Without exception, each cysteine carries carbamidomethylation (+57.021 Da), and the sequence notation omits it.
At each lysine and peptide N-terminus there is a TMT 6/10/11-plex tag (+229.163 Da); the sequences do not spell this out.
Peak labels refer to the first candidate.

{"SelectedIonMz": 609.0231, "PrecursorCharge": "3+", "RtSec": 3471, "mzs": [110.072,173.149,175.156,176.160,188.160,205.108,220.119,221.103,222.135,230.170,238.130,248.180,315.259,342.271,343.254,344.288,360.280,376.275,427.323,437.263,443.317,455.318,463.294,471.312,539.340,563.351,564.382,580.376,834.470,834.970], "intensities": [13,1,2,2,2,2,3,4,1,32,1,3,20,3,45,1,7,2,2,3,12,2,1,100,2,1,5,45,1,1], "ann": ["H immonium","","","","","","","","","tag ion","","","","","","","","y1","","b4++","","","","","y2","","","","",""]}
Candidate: NKGDLYHYK
Certainty: 90%
Chemical formula: C76[13C]12H136N17[15N]3O21
Error: -1.5 ppm
Cleavages seen: 3 of 8
Taxon: Bos taurus
Measured neutral mass: 1824.047 Da
Residues the ladder does not order: N1-D4, L5-H7

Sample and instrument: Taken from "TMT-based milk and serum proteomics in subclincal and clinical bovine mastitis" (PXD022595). The sample was obtained from Bos taurus. Sample details: material: serum. The sample was digested using trypsin. Measured on Q Exactive.